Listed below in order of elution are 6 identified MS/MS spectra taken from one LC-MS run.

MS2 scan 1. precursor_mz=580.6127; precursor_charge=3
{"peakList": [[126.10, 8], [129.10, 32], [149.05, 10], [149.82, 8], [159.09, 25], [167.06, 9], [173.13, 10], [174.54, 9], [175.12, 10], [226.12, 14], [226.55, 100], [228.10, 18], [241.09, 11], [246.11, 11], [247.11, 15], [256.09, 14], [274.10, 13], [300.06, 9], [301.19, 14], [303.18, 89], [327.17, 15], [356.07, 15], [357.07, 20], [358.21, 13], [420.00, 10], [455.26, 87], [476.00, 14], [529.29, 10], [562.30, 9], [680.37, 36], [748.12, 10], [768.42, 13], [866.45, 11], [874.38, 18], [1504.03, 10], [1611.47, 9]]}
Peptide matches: {"DGTVEDKEWPQPGPGK": 0.90}
Precursor neutral mass: 1738.816 Da
Ion assignments:
ion	m/z
y5	455.26
y7	680.37
y1-H2O	129.10
imm. W	159.09
b8	874.38
y3	301.19
b3-H2O	256.09
y4	358.21
b3	274.10
y8	866.45
a3	246.11
y10++	562.30

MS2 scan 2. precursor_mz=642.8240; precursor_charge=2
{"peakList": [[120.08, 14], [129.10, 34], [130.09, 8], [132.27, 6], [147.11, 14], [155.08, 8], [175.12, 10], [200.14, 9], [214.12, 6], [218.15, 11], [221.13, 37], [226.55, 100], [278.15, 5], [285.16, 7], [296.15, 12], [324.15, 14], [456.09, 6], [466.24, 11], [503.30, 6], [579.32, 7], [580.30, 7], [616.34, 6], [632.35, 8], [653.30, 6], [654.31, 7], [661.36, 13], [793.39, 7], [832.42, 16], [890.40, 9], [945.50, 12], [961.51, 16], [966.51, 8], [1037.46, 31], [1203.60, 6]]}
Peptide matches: {"HWSIEPASVMK": 0.90}
Precursor neutral mass: 1283.633 Da
Ion assignments:
ion	m/z
y1-H2O	129.10
y9	961.51
b2	324.15
y1	147.11
a2	296.15
y1-NH3	130.09
y6	632.35
b5	653.30
y2	278.15

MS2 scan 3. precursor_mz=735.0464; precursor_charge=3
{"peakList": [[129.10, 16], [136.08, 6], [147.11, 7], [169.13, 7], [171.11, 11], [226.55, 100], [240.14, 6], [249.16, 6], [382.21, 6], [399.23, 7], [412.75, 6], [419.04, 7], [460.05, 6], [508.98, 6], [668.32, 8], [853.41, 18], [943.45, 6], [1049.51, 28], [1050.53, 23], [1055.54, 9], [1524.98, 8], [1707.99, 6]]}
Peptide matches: {"IGVELDEKGNVPVNAYQETK": 0.90}
Precursor neutral mass: 2202.117 Da
Ion assignments:
ion	m/z
y9	1049.51
y7	853.41
y1-H2O	129.10
b2	171.11
b10	1055.54
y5	668.32
b4	399.23
y1	147.11
imm. Y	136.08
internal PVNA	382.21

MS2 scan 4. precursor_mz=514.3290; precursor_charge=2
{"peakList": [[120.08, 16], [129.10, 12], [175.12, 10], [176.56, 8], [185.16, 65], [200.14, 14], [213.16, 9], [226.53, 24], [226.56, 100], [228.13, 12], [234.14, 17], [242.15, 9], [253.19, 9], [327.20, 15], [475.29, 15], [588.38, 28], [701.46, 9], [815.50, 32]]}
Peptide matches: {"LVNILGAISK": 0.99}
Precursor neutral mass: 1026.643 Da
Ion assignments:
ion	m/z
a2	185.16
y8	815.50
y6	588.38
y2	234.14
b3	327.20
y5	475.29
internal NI-CO	200.14
y1-H2O	129.10
internal NI	228.13
b2	213.16
y7	701.46
internal LGA	242.15

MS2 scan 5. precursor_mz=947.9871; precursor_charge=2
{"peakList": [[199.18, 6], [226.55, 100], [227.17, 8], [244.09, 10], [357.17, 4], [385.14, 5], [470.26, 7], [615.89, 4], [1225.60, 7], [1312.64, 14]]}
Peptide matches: {"LIDQISGSLELASEYEK": 0.90}
Precursor neutral mass: 1893.960 Da
Ion assignments:
ion	m/z
y12	1312.64
b2	227.17
b4	470.26
y11	1225.60
a2	199.18

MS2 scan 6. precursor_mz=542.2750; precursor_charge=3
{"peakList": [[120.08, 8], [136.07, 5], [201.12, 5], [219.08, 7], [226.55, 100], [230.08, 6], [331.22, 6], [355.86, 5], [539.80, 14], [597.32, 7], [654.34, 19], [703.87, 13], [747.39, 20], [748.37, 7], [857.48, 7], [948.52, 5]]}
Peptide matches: {"MSVNDLTSALFDRR": 0.90}
Precursor neutral mass: 1623.803 Da
Ion assignments:
ion	m/z
y13++	747.39
y11++	654.34
y9++	539.80
y12++	703.87
imm. F	120.08
y10++	597.32
b2	219.08
y2	331.22
internal ND	230.08

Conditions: Species sampled: Fomitopsis pinicola. The enzyme used for digestion was trypsin. What were the spectra measured on? Orbitrap Exploris 480.